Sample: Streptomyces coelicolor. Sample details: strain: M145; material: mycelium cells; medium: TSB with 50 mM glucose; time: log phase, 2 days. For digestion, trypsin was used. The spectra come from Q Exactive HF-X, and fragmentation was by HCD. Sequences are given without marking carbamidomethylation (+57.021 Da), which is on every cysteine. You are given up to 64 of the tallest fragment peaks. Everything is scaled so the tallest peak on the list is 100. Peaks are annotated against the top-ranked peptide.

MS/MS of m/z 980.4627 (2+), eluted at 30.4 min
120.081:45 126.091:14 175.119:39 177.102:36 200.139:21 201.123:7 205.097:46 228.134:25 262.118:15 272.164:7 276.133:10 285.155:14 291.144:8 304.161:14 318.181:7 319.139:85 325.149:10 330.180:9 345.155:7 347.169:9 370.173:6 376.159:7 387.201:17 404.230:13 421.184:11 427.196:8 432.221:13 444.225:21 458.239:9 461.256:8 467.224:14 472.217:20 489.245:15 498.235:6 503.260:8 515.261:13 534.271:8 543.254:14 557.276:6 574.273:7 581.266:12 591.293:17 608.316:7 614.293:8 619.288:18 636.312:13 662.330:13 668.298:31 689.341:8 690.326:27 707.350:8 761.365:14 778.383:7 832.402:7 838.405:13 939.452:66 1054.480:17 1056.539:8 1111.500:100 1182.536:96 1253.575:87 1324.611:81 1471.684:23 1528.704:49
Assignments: 175.119 [y1 +R], 304.161 [y2 +E], 467.224 [y3 +Y], 581.266 [y4 +N], 668.298 [y5 +S], 838.405 [y6 +K(ac)], 939.452 [y7 +T], 1054.480 [y8 +D], 1111.500 [y9 +G], 1182.536 [y10 +A], 1253.575 [y11 +A], 1324.611 [y12 +A], 1471.684 [y13 +F], 1528.704 [y14 +G], 205.097 [b2 +GF], 319.139 [b3 +N], 432.221 [b4 +L], 489.245 [b5 +G], 636.312 [b6 +F], 707.350 [b7 +A], 778.383 [b8 +A], 690.326 [b14++], 472.217 [b5-NH3], 619.288 [b6-NH3], 689.341 [b7-H2O], 761.365 [b8-NH3], 832.402 [b9-NH3], 177.102 [a2], 291.144 [a3], 404.230 [a4], 608.316 [a6], 200.139 [NL-CO internal], 228.134 [NL internal], 262.118 [FN internal], 276.133 [GFA internal], 285.155 [NLG internal], 318.181 [LGF internal], 347.169 [GFAA internal], 120.081 [imm(F)], 126.091 [imm(K(ac)-NH3)]
Best candidate: GFNLGFAAAGDTK(ac)SNYER (confident, 99%)
Mods: acetylation on K13 | Theoretical neutral mass: 1958.9123 Da | Precursor mass error: -0.7 ppm | Cleavages seen: 16 of 17 | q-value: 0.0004 | Protein match: Clp-family ATP-binding protease (SCO3373, Q9S6T8) | Protein positions: 672-689 | Order taken from the database: G1-F2